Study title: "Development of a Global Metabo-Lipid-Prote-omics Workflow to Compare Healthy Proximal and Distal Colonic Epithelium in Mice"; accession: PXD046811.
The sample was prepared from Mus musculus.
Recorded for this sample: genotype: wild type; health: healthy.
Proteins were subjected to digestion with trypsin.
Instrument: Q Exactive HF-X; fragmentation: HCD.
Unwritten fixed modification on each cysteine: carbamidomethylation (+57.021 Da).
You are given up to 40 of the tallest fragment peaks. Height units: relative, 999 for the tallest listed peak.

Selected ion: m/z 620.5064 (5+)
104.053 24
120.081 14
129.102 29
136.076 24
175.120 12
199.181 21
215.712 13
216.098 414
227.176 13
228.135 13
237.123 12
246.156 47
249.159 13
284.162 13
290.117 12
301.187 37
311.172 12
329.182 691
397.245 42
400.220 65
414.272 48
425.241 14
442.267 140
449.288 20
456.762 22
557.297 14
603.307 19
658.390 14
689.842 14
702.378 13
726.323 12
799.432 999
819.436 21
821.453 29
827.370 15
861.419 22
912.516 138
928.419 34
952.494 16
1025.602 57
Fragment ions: 689.842 [y12^2], 861.419 [y15^2 +TNQ], 329.182 [b3 +AKE], 442.267 [b4 +L], 557.297 [b5 +D], 129.102 [y1-18], 311.172 [b3-18], 425.241 [b4-17], 301.187 [a3], 414.272 [a4], 104.053 [M immonium], 120.081 [F immonium], 136.076 [Y immonium]
Peptide: AKELDPTNMTYITNQAAVHFEKGDYNK (60%)
Likely co-fragmented peptide: HLVVPGDTITTDTGFMR (3+, m/z 620.65): 175.120 [y1], 449.288 [b4], 726.323 [y6], 819.436 [b8], 827.370 [y7], 928.419 [y8]